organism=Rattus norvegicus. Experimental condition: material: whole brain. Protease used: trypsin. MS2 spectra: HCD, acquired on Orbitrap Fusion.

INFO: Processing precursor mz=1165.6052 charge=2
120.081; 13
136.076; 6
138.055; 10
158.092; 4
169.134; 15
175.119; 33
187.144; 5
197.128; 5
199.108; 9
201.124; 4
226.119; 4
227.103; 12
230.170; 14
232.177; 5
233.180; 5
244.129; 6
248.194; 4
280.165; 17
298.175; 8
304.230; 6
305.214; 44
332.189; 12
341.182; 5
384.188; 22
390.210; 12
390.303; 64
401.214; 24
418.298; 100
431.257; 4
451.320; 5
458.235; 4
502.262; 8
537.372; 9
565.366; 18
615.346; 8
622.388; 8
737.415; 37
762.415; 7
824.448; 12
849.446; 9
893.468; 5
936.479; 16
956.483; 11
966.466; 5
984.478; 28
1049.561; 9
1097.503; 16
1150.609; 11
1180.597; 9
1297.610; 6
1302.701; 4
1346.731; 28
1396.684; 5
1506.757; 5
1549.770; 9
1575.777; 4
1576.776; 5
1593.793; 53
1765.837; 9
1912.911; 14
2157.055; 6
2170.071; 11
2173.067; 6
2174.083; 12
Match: [TMTpro]-LFGDSC[Carbamidomethyl]PVTLSSFLTPER (confidence 99%)
Error: +0.4 ppm
Share of listed intensity explained: 79%
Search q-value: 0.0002
Source protein: Alpha-mannosidase 2C1 (Man2c1, P21139)
Taxon: Rattus norvegicus
Identified fragments: 120.081 -> immonium F; 158.092 -> y(1)-NH3; 169.134 -> int PV-CO; 175.119 -> y(1); 197.128 -> int PV; 199.108 -> int TP; 201.124 -> int VT; 227.103 -> int PE; 280.165 -> int PVT-H2O; 298.175 -> int PVT; 305.214 -> cleaved tag; 384.188 -> y(3)-NH3; 390.303 -> a(1); 401.214 -> y(3); 418.298 -> b(1); 502.262 -> y(4); 537.372 -> a(2); 565.366 -> b(2); 615.346 -> y(5); 622.388 -> b(3); 737.415 -> b(4); 762.415 -> y(6); 824.448 -> b(5); 849.446 -> y(7); 936.479 -> y(8); 956.483 -> a(6); 966.466 -> b(6)-H2O; 984.478 -> b(6); 1049.561 -> y(9); 1150.609 -> y(10); 1180.597 -> b(8); 1346.731 -> y(12); 1506.757 -> y(13); 1575.777 -> y(14)-H2O; 1576.776 -> y(14)-NH3; 1593.793 -> y(14); 1765.837 -> y(16); 1912.911 -> y(17)